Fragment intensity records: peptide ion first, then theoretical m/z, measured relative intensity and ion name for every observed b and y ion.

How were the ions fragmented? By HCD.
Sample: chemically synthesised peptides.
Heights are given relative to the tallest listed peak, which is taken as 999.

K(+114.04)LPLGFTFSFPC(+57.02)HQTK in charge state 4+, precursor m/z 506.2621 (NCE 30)
770.361/999 (y6),
385.684/599 (y6++),
356.229/430 (b2),
623.388/390 (b5),
576.269/360 (y9++),
626.793/290 (y10++),
502.735/270 (y8++),
1004.462/260 (y8),
459.219/220 (y7++),
728.838/210 (y12++),
917.430/180 (y7),
513.278/150 (y4),
453.282/130 (b3),
147.113/120 (y1),
673.309/120 (y5),
376.219/90 (y3),
556.273/90 (y14+++),
227.145/80 (b3++),
785.380/80 (y13++),
436.255/60 (b7++),
566.366/60 (b4),
248.160/50 (y2),
1151.530/50 (y9),
700.327/40 (y11++),
337.158/30 (y5++),
418.197/30 (y10+++),
833.906/30 (y14++),
871.504/30 (b7),
312.197/20 (b5++),
384.515/20 (y9+++),
1252.578/20 (y10)

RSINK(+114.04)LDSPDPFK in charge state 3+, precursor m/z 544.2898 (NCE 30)
805.373/999 (y7),
391.234/949 (y3),
690.346/420 (y6),
603.314/370 (y5),
471.267/360 (b4),
357.206/270 (b5++),
918.457/220 (y8),
713.405/190 (b5),
506.261/180 (y4),
147.113/150 (y1),
620.818/120 (b10++),
294.181/80 (y2),
413.748/70 (b6++),
826.489/70 (b6),
941.516/70 (b7),
302.160/60 (y5++),
514.778/50 (b8++),
345.676/40 (y6++),
580.801/30 (y9++),
1028.548/30 (b8),
244.140/20 (b2),
563.304/20 (b9++)

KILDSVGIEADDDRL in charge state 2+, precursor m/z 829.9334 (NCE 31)
1003.469/999 (y9),
1417.681/649 (y13),
1189.570/539 (y11),
403.230/470 (y3),
1304.596/460 (y12),
833.364/340 (y7),
470.297/310 (b4),
288.203/270 (y2),
704.321/260 (y6),
656.398/240 (b6),
1102.537/240 (y10),
518.257/220 (y4),
242.186/150 (b2),
355.270/150 (b3),
946.448/130 (y8),
1530.765/120 (y14),
826.503/110 (b8),
1256.637/110 (b12),
764.386/80 (b14++),
557.329/70 (b5),
633.284/70 (y5),
955.546/70 (b9),
713.419/50 (b7),
1141.610/40 (b11),
1026.583/30 (b10)